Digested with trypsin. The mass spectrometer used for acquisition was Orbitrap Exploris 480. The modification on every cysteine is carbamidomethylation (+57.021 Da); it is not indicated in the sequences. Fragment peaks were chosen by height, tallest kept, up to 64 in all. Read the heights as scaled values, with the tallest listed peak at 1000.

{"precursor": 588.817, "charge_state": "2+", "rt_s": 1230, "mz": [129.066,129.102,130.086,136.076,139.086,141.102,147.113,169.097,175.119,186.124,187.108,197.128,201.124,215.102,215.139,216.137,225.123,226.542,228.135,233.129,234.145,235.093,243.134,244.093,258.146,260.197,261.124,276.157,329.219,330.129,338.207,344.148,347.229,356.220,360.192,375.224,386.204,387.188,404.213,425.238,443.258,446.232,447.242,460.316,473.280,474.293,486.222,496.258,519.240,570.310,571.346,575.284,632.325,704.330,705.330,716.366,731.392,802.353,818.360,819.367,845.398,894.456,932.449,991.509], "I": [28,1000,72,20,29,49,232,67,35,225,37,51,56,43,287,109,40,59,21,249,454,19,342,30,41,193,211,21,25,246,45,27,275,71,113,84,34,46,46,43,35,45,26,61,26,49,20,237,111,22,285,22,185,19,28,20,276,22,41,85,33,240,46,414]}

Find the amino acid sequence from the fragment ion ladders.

Taking the precursor at m/z 588.817 with its charge of 2+, we get a neutral mass of 1175.619 Da.

y ladder, read from the C-terminal end, beginning with water plus a proton (19.018):
y1 147.113: +128.095 = K
y2 276.157: +129.044 = E
y3 404.213: +128.056 = Q
y4 519.240: +115.027 = D
y5 632.325: +113.085 = L/I
y6 731.392: +99.067 = V
y7 894.456: +163.064 = Y
y8 991.509: +97.053 = P
Gap between the last y ion and the whole peptide (MH+): 185.12 = a gap consistent with G + K

The steps fix [185.12]PYVLDQEK, where a mass stands for residues that they leave open. Each L may be isoleucine.

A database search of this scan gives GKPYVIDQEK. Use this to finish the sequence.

The gap of 185.12 is GK, calculated 185.116.
The whole peptide comes to 1175.619 Da, against 1175.619 measured.

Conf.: very strong
Annotation: [(129.102, "y1-H2O"), (991.509, "y8"), (731.392, "y6"), (894.456, "y7"), (496.258, "y8++"), (147.113, "y1"), (186.124, "b2"), (632.325, "y5"), (360.192, "internal PYV"), (519.240, "y4"), (130.086, "y1-NH3"), (169.097, "b2-NH3"), (404.213, "y3"), (387.188, "y3-NH3"), (258.146, "y2-H2O"), (386.204, "y3-H2O"), (276.157, "y2"), (716.366, "internal PYVIDQ"), (486.222, "internal IDQE"), (136.076, "imm(Y)")]